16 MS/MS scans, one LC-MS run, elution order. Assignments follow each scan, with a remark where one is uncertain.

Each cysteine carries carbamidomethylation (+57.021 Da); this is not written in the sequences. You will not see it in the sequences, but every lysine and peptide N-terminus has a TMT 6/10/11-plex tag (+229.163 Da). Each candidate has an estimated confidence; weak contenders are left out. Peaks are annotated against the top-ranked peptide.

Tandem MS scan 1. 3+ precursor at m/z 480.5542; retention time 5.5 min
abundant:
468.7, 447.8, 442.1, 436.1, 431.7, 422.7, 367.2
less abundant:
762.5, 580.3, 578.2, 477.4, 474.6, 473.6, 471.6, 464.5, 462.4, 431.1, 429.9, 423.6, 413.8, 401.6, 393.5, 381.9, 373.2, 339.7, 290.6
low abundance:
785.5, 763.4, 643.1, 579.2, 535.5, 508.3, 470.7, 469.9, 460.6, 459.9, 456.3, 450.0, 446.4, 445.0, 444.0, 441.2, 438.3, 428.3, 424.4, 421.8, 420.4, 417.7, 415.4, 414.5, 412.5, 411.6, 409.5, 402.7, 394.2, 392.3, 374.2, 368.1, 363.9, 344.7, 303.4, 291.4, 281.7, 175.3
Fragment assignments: 420.4 = y4, 477.4 = y5, 578.2 = y6, 762.5 = y8, 381.9 = y8²⁺, 367.2 = b1, 424.4 = b2, 431.7 = b6²⁺, 580.3 = b4-H3PO4, 290.6 = b4-H3PO4²⁺, 422.7 = b6-H2O²⁺, 447.8 = prec-H3PO4³⁺, 474.6 = prec-H2O³⁺, 368.1 = b1 M+1, 579.2 = y6 M+1, 763.4 = y8 M+1
Leading candidate: HGSS[+79.9663]PSTGASSR - leaning, 70% / HGS[+79.9663]SPSTGASSR - doubtful, 25%
These differ only in where the modification sits.
Source protein: F-box only protein 41 (Fbxo41, Q6NS60)
Location: 393-404

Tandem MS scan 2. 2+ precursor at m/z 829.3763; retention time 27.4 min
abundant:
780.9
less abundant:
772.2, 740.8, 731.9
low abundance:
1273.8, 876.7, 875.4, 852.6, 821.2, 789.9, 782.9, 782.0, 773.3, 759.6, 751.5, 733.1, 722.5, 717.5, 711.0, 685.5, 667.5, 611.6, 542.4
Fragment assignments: 611.6 = b3-H3PO4, 780.9 = prec-H3PO4²⁺
Leading candidate: RRS[+79.9663]PS[+79.9663]PYYSR - fairly confident, 85% / something else - doubtful, 15%
Backbone bonds with an ion: 0 of 9

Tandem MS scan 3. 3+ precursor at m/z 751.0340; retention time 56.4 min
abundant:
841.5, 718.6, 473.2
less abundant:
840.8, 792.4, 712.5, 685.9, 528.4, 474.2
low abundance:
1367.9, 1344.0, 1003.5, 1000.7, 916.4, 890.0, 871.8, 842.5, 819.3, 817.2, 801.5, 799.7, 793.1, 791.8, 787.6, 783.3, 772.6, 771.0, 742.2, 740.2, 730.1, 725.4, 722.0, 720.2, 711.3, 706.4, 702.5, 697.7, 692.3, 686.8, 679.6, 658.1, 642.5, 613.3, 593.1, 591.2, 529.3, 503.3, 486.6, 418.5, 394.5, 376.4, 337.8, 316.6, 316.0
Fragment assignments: 473.2 = y2, 771.0 = b10²⁺, 799.7 = b11²⁺, 528.4 = b7-H3PO4²⁺, 593.1 = b8-H3PO4²⁺, 840.8 = y5 or b12-H3PO4²⁺, 718.6 = prec-H3PO4³⁺, 474.2 = y2 M+1
Leading candidate: KAEGAGT[+79.9663]EEEGT[+79.9663]PK - confident, 99%
Backbone bonds with an ion: 3 of 13
Source protein: Brain acid soluble protein 1 (Basp1, Q91XV3)
Location: 25-38

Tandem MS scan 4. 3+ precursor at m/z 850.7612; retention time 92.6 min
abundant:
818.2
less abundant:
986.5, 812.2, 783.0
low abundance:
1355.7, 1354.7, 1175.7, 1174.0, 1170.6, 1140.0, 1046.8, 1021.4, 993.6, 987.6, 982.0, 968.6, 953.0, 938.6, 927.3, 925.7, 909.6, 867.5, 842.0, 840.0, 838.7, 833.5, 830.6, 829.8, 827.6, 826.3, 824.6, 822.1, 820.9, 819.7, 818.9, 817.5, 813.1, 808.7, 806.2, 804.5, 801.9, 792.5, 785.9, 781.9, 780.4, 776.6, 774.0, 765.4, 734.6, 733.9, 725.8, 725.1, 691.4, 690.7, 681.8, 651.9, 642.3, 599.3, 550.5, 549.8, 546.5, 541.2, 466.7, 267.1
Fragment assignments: 466.7 = y6²⁺, 783.0 = y12²⁺, 986.5 = b8, 1170.6 = b10, 1354.7 = b12, 549.8 = y8-H3PO4²⁺, 733.9 = y12-H3PO4²⁺, 774.0 = y12-H2O²⁺, 818.2 = prec-H3PO4³⁺, 987.6 = b8 M+1, 1355.7 = b12 M+1
Leading candidate: MGPSSSPIPSPSPS[+79.9663]PTDSKR - fairly confident, 85% / something else - doubtful, 15%
Backbone bonds with an ion: 4 of 19
Source protein: Protein kinase C gamma type (Prkcg, P63318)
Location: 317-336

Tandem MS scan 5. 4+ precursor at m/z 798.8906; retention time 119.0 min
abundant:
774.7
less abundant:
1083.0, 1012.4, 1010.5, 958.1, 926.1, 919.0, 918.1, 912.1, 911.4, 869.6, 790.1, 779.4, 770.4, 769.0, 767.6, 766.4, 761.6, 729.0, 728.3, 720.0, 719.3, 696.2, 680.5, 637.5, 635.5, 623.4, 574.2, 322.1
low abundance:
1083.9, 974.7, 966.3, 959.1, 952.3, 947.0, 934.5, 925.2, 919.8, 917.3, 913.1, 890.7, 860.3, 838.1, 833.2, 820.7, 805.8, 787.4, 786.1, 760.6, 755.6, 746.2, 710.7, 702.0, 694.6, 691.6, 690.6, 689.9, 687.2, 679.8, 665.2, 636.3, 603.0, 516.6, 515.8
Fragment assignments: 322.1 = y2, 1010.5 = y8, 918.1 = b13²⁺, 761.6 = b17³⁺, 958.1 = b22³⁺, 637.5 = b8-H3PO4²⁺, 926.1 = b14-H3PO4²⁺, 728.3 = y12-H2O²⁺ or b16³⁺, 911.4 = y7 or y16²⁺, 774.7 = prec-H3PO4⁴⁺
Leading candidate: KNVTESSS[+79.9663]FSGGDNPHVLYSPEFR - tentative, 40% / KNVTESSSFS[+79.9663]GGDNPHVLYSPEFR - doubtful, 25% / KNVTESS[+79.9663]SFSGGDNPHVLYSPEFR - doubtful, 20% / KNVTES[+79.9663]SSFSGGDNPHVLYSPEFR - doubtful, 10%
These differ only in where the modification sits.
Source protein: Myelin-associated glycoprotein (Mag, P20917)
Location: 540-563

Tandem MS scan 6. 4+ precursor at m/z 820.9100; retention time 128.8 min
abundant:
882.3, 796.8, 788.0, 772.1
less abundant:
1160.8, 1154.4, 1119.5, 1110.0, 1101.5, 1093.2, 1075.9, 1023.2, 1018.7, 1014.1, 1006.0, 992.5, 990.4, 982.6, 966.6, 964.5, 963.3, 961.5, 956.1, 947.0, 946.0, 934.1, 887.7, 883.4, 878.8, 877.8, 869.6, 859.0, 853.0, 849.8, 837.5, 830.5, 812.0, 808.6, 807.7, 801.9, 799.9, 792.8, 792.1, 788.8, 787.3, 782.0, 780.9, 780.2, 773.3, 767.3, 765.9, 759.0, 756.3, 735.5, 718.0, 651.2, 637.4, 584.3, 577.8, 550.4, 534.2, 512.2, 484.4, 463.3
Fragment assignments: 463.3 = y2, 550.4 = y3, 637.4 = y4, 799.9 = b13²⁺, 849.8 = b14²⁺, 1018.7 = b18²⁺, 1119.5 = b20²⁺, 1154.4 = b21-H3PO4²⁺, 796.8 = prec-H3PO4⁴⁺
Leading candidate: LTEAPSCSVSISHVGPIADSS[+79.9663]PAASSSK - leaning, 65% / LTEAPSCSVSISHVGPIADS[+79.9663]SPAASSSK - doubtful, 10% / LTEAPSCSVSISHVGPIADSSPAAS[+79.9663]SSK - doubtful, 10% / something else - doubtful, 15%
These differ only in where the modification sits.
Source protein: PHD finger protein 24 (Phf24, Q80TL4)
Location: 328-355

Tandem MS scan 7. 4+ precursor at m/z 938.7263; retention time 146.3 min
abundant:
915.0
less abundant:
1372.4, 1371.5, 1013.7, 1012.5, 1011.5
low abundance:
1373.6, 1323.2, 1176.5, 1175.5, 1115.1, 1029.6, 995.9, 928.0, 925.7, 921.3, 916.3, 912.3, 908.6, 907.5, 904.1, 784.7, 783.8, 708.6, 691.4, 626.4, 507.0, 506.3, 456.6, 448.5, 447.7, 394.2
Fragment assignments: 447.7 = y7²⁺, 912.3 = b7, 1011.5 = b8, 1371.5 = y22²⁺ or y23-H3PO4²⁺, 1012.5 = b8 M+1
Leading candidate: SPPDQSAVPNTPPSTPVKLEEDLPQEPTS[+79.9663]R - doubtful, 30% / SPPDQSAVPNTPPSTPVKLEEDLPQEPT[+79.9663]SR - doubtful, 15% / SPPDQSAVPNTPPST[+79.9663]PVKLEEDLPQEPTSR - doubtful, 5% / something else - tentative, 50%
These differ only in where the modification sits.

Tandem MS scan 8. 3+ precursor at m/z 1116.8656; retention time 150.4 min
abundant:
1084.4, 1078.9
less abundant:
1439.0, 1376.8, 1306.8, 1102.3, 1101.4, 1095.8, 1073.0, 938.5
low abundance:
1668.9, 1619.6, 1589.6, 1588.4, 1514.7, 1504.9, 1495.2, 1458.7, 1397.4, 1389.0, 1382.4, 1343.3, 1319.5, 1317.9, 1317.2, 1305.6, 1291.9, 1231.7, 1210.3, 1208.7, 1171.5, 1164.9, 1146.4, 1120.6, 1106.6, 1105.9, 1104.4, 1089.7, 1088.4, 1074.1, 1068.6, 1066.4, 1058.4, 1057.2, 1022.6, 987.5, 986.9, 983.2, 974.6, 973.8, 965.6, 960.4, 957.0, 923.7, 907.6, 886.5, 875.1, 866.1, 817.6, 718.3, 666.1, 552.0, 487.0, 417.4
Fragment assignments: 417.4 = y3, 960.4 = y8, 1089.7 = y9, 1305.6 = y11, 1376.8 = y12, 1171.5 = y20²⁺, 1120.6 = b8, 1317.2 = b21²⁺, 965.6 = y17-H3PO4²⁺, 973.8 = b16-H3PO4²⁺, 1146.4 = b19-H3PO4²⁺, 1084.4 = prec-H3PO4³⁺
Leading candidate: AVQHLQTISNLS[+79.9663]ENQASEEEDELGELR - tentative, 50% / AVQHLQTIS[+79.9663]NLSENQASEEEDELGELR - tentative, 40% / AVQHLQT[+79.9663]ISNLSENQASEEEDELGELR - doubtful, 5%
These differ only in where the modification sits.
Source protein: Protein phosphatase 1 regulatory subunit 1B (Ppp1r1b, Q60829)
Location: 81-107

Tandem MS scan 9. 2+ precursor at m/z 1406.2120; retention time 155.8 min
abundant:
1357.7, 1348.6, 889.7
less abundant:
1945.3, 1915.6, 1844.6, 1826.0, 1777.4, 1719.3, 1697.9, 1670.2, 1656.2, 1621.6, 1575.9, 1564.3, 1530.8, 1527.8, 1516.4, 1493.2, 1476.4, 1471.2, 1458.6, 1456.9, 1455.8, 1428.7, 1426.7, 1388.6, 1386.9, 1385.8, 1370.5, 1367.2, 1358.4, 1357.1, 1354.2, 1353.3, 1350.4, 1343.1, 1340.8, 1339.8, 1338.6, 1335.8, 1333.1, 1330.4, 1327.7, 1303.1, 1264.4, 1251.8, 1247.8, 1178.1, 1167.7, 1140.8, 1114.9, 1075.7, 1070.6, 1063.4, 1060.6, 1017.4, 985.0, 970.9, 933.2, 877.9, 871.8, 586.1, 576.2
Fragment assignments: 576.2 = y3, 889.7 = y6, 1178.1 = y21²⁺, 1455.8 = b13, 1338.6 = y10-H2O, 1826.0 = y16-NH3, 1357.7 = prec-H3PO4²⁺
Leading candidate: QVQEAIAGISSAAQATS[+79.9663]PTDEAK - tentative, 55% / QVQEAIAGISSAAQAT[+79.9663]SPTDEAK - doubtful, 5% / something else - tentative, 40%
These differ only in where the modification sits.

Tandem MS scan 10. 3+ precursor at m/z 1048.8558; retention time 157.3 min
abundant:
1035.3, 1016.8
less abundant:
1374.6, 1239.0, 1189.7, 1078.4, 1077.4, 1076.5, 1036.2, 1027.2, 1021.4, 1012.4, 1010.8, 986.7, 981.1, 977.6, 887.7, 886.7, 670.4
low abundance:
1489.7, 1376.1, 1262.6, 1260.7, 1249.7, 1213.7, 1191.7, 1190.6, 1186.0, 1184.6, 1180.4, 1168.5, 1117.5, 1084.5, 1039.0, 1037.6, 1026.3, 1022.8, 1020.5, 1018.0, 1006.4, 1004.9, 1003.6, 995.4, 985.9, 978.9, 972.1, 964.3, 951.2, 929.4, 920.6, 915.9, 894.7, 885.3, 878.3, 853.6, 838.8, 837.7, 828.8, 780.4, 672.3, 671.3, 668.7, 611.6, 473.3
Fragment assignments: 670.4 = y6, 1076.5 = y10, 1260.7 = y12, 981.1 = y16²⁺, 1184.6 = b9, 886.7 = b12²⁺, 1035.3 = b15²⁺, 473.3 = b3-H3PO4, 837.7 = b12-H3PO4²⁺, 671.3 = y6 M+1, 1077.4 = y10 M+1
Leading candidate: S[+79.9663]SSTGNLLDKDDLALPPPDYGTSSR - tentative, 40% / SS[+79.9663]STGNLLDKDDLALPPPDYGTSSR - doubtful, 20% / SSS[+79.9663]TGNLLDKDDLALPPPDYGTSSR - doubtful, 20% / SSST[+79.9663]GNLLDKDDLALPPPDYGTSSR - doubtful, 5%
These differ only in where the modification sits.
Source protein: BAR/IMD domain-containing adapter protein 2 (Baiap2, Q8BKX1)
Location: 453-477

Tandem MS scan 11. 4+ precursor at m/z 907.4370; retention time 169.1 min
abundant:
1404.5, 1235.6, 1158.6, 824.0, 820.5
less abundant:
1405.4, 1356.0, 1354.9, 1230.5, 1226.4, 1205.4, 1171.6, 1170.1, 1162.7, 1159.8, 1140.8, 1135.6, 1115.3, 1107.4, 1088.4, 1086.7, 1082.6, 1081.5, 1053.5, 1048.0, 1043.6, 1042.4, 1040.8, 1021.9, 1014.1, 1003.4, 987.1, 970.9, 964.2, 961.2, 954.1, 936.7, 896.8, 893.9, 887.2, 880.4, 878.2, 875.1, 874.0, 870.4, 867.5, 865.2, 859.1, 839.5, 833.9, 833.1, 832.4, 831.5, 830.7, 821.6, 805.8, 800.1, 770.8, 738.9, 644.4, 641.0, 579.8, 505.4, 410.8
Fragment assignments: 505.4 = y2, 820.5 = y5, 410.8 = y5²⁺, 1158.6 = y9, 579.8 = y9²⁺, 961.2 = b12²⁺, 1042.4 = b13²⁺, 1107.4 = b14²⁺, 1404.5 = b20²⁺, 1043.6 = y8-H2O, 821.6 = y5 M+1, 1159.8 = y9 M+1
Leading candidate: SKSMTS[+79.9663]ELEEMEYEQQPAAVPSMEK - doubtful, 30% / SKSMTSELEEMEY[+79.9663]EQQPAAVPSMEK - doubtful, 25% / SKS[+79.9663]MTSELEEMEYEQQPAAVPSMEK - doubtful, 15% / SKSMT[+79.9663]SELEEMEYEQQPAAVPSMEK - doubtful, 15% / something else - doubtful, 15%
These differ only in where the modification sits.
Source protein: SH3 and multiple ankyrin repeat domains protein 1 (Shank1, D3YZU4)
Location: 786-810

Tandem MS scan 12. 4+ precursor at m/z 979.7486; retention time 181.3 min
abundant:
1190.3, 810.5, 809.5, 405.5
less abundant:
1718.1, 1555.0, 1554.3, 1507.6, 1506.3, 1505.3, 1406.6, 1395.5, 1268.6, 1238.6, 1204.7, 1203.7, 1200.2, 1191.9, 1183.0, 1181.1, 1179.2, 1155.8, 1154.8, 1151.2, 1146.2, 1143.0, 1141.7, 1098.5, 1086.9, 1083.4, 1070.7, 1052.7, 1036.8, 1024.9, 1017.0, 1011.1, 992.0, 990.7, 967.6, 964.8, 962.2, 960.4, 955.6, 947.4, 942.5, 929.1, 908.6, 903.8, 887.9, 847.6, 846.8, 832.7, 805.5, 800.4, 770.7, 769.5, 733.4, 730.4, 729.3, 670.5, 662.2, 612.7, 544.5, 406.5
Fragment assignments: 544.5 = y3, 809.5 = y6, 405.5 = y6²⁺, 908.6 = y7, 662.2 = b4, 733.4 = b5, 903.8 = b7, 1070.7 = b8, 1406.6 = b12, 1098.5 = b21²⁺, 1154.8 = b22²⁺, 1190.3 = b23²⁺, 1181.1 = b23-H2O²⁺, 769.5 = y14²⁺ or b15-H3PO4²⁺, 1238.6 = b10 or b24²⁺, 955.6 = prec-H3PO4⁴⁺, 810.5 = y6 M+1
Leading candidate: DVFAALGS[+79.9663]PAPATGASGQASELAPSTADSAVPPAPAK - tentative, 40% / DVFAALGSPAPATGASGQAS[+79.9663]ELAPSTADSAVPPAPAK - doubtful, 35% / DVFAALGSPAPATGAS[+79.9663]GQASELAPSTADSAVPPAPAK - doubtful, 15% / something else - doubtful, 10%
These differ only in where the modification sits.
Source protein: Neural cell adhesion molecule 1 (Ncam1, A0A0A6YY91)
Location: 1012-1048

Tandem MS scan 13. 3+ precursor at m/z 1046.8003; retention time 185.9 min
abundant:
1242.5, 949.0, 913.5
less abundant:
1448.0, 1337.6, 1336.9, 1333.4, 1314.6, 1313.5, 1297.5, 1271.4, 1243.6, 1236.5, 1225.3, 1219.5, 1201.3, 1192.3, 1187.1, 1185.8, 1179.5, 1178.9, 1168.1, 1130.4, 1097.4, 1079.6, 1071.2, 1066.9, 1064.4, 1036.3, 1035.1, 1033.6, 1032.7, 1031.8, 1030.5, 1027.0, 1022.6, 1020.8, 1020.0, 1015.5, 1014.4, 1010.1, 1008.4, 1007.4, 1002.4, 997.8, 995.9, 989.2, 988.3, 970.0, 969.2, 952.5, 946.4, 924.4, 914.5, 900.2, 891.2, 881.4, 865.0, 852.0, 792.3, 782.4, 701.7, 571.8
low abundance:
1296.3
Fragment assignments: 782.4 = y7, 881.4 = y8, 1242.5 = y11, 1313.5 = y12, 571.8 = b6²⁺, 913.5 = b12²⁺, 949.0 = b13²⁺, 997.8 = b14²⁺, 1178.9 = b17²⁺, 1236.5 = b18²⁺, 1336.9 = b20²⁺, 900.2 = b13-H3PO4²⁺, 1130.4 = b17-H3PO4²⁺, 1187.1 = b18-H3PO4²⁺, 1014.4 = prec-H3PO4³⁺, 1243.6 = y11 M+1, 1314.6 = y12 M+1
Leading candidate: EKEPAEGNESS[+79.9663]EAPS[+79.9663]PVNAMNSFV - tentative, 45% / EKEPAEGNES[+79.9663]SEAPS[+79.9663]PVNAMNSFV - tentative, 40%
These differ only in where the modification sits.
Source protein: Neuronal cell adhesion molecule (Nrcam, Q810U4)
Location: 1233-1256

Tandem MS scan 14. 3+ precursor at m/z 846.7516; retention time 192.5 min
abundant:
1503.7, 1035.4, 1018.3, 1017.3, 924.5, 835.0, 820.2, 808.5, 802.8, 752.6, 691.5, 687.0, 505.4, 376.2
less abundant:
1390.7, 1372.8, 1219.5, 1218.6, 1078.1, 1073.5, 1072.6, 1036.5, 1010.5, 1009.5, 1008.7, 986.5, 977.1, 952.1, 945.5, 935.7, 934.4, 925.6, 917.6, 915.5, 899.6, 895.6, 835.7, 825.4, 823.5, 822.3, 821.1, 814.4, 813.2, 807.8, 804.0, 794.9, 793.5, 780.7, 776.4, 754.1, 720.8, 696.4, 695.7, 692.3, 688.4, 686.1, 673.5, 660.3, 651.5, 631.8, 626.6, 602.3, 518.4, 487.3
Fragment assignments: 376.2 = y1, 505.4 = y2, 691.5 = y3, 820.2 = y4, 934.4 = y5, 1035.4 = y6, 518.4 = y6²⁺, 776.4 = y11²⁺, 1218.6 = b8, 660.3 = b9²⁺, 1390.7 = b10, 695.7 = b10²⁺, 1503.7 = b11, 752.6 = b11²⁺, 802.8 = b12²⁺, 924.5 = b14²⁺, 1017.3 = b15²⁺, 487.3 = y2-H2O, 673.5 = y3-H2O, 651.5 = b9-H2O²⁺, 687.0 = b10-H2O²⁺, 754.1 = b12-H3PO4²⁺, 915.5 = b14-H2O²⁺, 1008.7 = b15-H2O²⁺, 793.5 = a5, 814.4 = prec-H3PO4³⁺, 692.3 = y3 M+1, 821.1 = y4 M+1, 1036.5 = y6 M+1
Leading candidate: TFLETS[+79.9663]TETALTNEWEK - tentative, 60% / TFLET[+79.9663]STETALTNEWEK - doubtful, 15% / TFLETST[+79.9663]ETALTNEWEK - doubtful, 15% / TFLETSTET[+79.9663]ALTNEWEK - doubtful, 5%
These differ only in where the modification sits.
Source protein: Band 4.1-like protein 3 (Epb41l3, Q9WV92)
Location: 580-596

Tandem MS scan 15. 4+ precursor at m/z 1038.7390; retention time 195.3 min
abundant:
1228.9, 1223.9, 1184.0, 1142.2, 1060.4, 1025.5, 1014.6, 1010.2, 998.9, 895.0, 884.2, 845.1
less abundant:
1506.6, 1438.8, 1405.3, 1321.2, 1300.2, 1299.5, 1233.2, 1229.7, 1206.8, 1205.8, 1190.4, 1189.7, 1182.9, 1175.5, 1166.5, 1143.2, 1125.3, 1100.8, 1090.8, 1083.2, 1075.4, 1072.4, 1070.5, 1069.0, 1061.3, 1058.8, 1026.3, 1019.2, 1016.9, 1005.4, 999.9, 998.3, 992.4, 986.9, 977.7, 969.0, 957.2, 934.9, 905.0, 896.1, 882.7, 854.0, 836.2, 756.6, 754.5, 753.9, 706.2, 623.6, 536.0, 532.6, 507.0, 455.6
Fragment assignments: 1070.5 = y8, 536.0 = y8²⁺, 895.0 = y16²⁺, 1010.2 = y18²⁺, 1058.8 = y19²⁺, 706.2 = y19³⁺, 1142.2 = y20²⁺, 1223.9 = y21²⁺, 1060.4 = b7, 1506.6 = b11, 1233.2 = b19²⁺, 1069.0 = b17-H3PO4²⁺, 1184.0 = b19-H3PO4²⁺, 854.0 = y22³⁺ or b13²⁺, 1014.6 = prec-H3PO4⁴⁺, 1061.3 = b7 M+1
Leading candidate: SGSEY[+79.9663]NLPAFMSLYS[+79.9663]PTETPSGSSTTPSSGRPLK - tentative, 50% / SGS[+79.9663]EYNLPAFMSLYS[+79.9663]PTETPSGSSTTPSSGRPLK - doubtful, 10% / S[+79.9663]GSEYNLPAFMSLYS[+79.9663]PTETPSGSSTTPSSGRPLK - doubtful, 10% / something else - doubtful, 30%
These differ only in where the modification sits.

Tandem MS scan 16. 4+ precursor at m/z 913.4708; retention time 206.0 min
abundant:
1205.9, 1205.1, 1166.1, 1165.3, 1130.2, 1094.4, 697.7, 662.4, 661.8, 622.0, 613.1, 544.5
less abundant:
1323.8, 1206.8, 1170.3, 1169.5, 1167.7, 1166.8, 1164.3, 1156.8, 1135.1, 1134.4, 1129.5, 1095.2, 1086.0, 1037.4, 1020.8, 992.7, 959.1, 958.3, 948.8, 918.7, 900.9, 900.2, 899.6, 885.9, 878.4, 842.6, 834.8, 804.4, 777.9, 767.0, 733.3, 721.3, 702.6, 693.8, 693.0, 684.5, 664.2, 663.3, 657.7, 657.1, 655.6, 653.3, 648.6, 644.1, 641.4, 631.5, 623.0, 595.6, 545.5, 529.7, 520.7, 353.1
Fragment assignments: 544.5 = y3, 631.5 = y4, 702.6 = y5, 529.7 = y9²⁺, 661.8 = y11²⁺, 697.7 = y12²⁺, 899.6 = y16²⁺, 948.8 = y17²⁺, 992.7 = y18²⁺, 641.4 = b5, 878.4 = b16²⁺, 1020.8 = b19²⁺, 1094.4 = b20²⁺, 1129.5 = b21²⁺, 1165.3 = b22²⁺, 648.6 = y12-H3PO4²⁺, 900.2 = y17-H3PO4²⁺, 918.7 = b17-H2O²⁺, 613.1 = y11-H3PO4²⁺ or y10²⁺, 545.5 = y3 M+1
Leading candidate: GASPVPESSLTADLLSVDAFAAPS[+79.9663]PASTASPAK - tentative, 50% / GASPVPESSLTADLLSVDAFAAPSPAS[+79.9663]TASPAK - doubtful, 20% / GASPVPESSLTADLLSVDAFAAPSPAST[+79.9663]ASPAK - doubtful, 15% / something else - doubtful, 15%
These differ only in where the modification sits.
Source protein: Clathrin coat assembly protein AP180 (Snap91, Q61548)
Location: 598-630

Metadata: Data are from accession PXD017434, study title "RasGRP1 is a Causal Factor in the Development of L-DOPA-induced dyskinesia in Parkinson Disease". The specimen is from Mus musculus. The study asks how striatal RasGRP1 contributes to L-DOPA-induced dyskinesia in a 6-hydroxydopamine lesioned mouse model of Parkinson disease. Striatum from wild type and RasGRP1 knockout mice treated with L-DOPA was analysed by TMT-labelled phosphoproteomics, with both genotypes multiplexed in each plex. Experimental condition: material: striatum; treatment: L-DOPA; extract: phosphopeptide enrichment (Fe-NTA). Protease used: trypsin. Data were collected with CID fragmentation on Orbitrap Fusion. Expect fragment mass errors of up to 0.5 m/z.